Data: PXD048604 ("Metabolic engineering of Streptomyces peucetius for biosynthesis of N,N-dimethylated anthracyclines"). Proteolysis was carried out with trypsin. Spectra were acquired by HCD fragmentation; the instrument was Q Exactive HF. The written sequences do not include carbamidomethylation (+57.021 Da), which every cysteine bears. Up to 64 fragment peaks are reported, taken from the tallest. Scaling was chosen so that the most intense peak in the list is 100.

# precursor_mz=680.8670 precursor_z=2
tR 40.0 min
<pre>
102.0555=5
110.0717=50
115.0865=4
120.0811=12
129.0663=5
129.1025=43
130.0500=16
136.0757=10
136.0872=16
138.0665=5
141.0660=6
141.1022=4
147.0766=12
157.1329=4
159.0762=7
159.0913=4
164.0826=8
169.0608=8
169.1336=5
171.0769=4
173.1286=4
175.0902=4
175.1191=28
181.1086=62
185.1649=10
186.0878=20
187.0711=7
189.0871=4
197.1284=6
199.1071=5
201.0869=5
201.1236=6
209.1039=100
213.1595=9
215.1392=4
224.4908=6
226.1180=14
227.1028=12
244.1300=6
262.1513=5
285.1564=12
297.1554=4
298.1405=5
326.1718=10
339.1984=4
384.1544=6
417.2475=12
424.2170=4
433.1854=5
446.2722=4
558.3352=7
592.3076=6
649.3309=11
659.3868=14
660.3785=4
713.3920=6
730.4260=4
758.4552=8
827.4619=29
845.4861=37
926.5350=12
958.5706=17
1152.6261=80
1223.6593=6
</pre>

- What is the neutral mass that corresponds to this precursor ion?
  Neutral mass = 2 × (m/z − 1.00728) = 1359.719 Da.

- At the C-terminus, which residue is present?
  Arginine, R.

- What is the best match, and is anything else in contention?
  {"HAPEVPVVDLER": 0.99}

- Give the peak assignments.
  {"209.1039": "b2", "1152.6261": "y10", "181.1086": "a2", "110.0717": "immonium H", "827.4619": "y7", "175.1191": "y1", "227.1028": "internal PE", "417.2475": "y3", "926.5350": "y8", "326.1718": "internal PEV", "197.1284": "internal VP", "713.3920": "y6-NH3", "1223.6593": "y11", "102.0555": "immonium E", "199.1071": "internal PE-CO", "169.1336": "internal VP-CO", "298.1405": "internal APE"}

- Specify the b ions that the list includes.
  b2.

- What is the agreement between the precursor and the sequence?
  From the calculated m/z, 680.8646, an error of +3.5 ppm follows.

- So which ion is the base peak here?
  Peak at m/z 209.1039, assigned b2: the first 2 residues (HA), charge 1+.